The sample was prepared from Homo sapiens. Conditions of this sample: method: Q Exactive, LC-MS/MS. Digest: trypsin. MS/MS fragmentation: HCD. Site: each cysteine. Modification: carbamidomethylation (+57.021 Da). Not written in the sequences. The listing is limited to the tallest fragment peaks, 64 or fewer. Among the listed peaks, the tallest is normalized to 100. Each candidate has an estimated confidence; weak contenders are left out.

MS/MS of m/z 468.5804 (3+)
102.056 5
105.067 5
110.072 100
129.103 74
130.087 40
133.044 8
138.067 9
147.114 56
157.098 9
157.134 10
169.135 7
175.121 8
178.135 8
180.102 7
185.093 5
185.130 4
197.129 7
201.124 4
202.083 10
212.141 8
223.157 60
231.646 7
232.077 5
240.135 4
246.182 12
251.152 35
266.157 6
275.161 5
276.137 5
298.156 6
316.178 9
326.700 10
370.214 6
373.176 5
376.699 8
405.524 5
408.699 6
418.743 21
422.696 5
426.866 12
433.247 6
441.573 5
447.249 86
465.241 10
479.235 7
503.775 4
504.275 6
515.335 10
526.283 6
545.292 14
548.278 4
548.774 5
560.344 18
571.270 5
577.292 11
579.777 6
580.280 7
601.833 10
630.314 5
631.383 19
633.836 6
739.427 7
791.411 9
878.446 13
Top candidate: HIM[Oxidation]KSCAISNVK - firm
PTMs: oxidation on M3
Molecular formula: C58H102N18O18S2
Calculated monoisotopic mass: 1402.7061 Da
Share of listed intensity explained: 73%
Bonds covered: 10 of 11
Source protein: Cytosolic 10-formyltetrahydrofolate dehydrogenase (ALDH1L1, O75891)
Protein positions: 657-668
Observed mass: 1402.719 Da
Residues whose order the peaks leave open: S9-N10
Annotation: 110.072 -> Imm-H, 447.249 -> precursor-CH4SO+++, 129.103 -> y1-H2O, 223.157 -> a2, 147.114 -> y1, 130.087 -> y1-NH3, 251.152 -> b2, 631.383 -> y6, 560.344 -> y5, 545.292 -> y10-CH4SO++, 878.446 -> y8, 246.182 -> y2, 577.292 -> y10++, 202.083 -> int SN, 157.134 -> int AI-CO, 601.833 -> y11-CH4SO++, 791.411 -> y7, 133.044 -> Imm-C(cam), 479.235 -> b8++, 580.280 -> b10++ isotope, 579.777 -> b10++, 298.156 -> b5-H2O++, 526.283 -> b4, 633.836 -> y11++, 276.137 -> int M[Oxidation]K, 571.270 -> b10-NH3++, 422.696 -> b7++, 232.077 -> int CA, 185.130 -> int AI, 503.775 -> y9++, 201.124 -> int IS